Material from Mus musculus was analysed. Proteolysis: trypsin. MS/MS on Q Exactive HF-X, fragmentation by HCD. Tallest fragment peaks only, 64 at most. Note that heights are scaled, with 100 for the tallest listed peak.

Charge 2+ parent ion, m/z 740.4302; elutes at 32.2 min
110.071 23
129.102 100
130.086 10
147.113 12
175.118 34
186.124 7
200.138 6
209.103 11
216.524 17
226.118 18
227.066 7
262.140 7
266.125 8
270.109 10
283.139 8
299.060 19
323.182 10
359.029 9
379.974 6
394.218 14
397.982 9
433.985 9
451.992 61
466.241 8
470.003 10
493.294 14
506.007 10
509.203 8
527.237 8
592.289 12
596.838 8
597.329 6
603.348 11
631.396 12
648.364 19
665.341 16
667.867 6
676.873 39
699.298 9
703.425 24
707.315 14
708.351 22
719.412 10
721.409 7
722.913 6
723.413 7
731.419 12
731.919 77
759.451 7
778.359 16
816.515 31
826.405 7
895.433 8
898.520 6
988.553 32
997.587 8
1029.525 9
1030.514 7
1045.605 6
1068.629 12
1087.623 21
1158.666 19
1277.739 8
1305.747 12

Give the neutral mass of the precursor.
M = (m/z − 1.00728) × 2 = 1478.846 Da.

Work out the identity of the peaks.
y1	175.118
y5	631.396
y6	759.451
b5	466.241
b7	721.409
b10	1045.605
b11²⁺	596.838
b12	1305.747
y7-NH3	898.520
y8-NH3	997.587
y9-NH3	1068.629
y10-NH3²⁺	603.348
prec-H2O²⁺	731.419
prec-NH3²⁺	731.919
immonium H	110.071

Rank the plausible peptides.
{"VASHAVRQPVFLR": "99%"}
Looks chimeric with: KGHAVGDIPGVRFK (2+), giving y1 147.113, b2 186.124, b3 323.182, b4 394.218, b7 665.341, y6 703.425, y7 816.515, y9 988.553, y10 1087.623, y11 1158.666